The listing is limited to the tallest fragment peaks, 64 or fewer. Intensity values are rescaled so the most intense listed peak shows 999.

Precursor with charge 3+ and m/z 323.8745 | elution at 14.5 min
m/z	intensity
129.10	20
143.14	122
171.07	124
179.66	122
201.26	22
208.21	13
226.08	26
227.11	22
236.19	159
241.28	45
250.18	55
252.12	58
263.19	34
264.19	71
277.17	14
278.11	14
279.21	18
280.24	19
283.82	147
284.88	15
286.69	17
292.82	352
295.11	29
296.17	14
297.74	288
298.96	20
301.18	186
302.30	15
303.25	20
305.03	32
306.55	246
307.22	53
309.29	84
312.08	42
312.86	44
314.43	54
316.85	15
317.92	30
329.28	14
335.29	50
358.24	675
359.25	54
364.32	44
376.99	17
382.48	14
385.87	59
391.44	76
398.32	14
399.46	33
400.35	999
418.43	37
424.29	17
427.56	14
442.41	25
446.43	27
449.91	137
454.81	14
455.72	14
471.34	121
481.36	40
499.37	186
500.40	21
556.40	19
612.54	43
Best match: KKTILNPR
Confidence: 0.80
Explained peaks: b3^2+ at 179.66 | b4^2+ at 236.19 | y4^2+ at 250.18 | b5-18^2+ at 283.82 | b5^2+ at 292.82 | y5^2+ at 306.55 | b3 at 358.24 | b3 iso1 at 359.25 | b4 at 471.34 | y4 at 499.37 | y4 iso1 at 500.40

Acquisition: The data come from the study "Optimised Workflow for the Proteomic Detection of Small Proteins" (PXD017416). The biological material was derived from Bacillus subtilis subsp. subtilis str. 168. Sample conditions: strain: 168 trp+; material: cells (intracellular proteins); extract: Arg-C digest; method: LTQ Orbitrap Elite, CID. Fragmentation method: CID. Fragment tolerance: 0.5 m/z.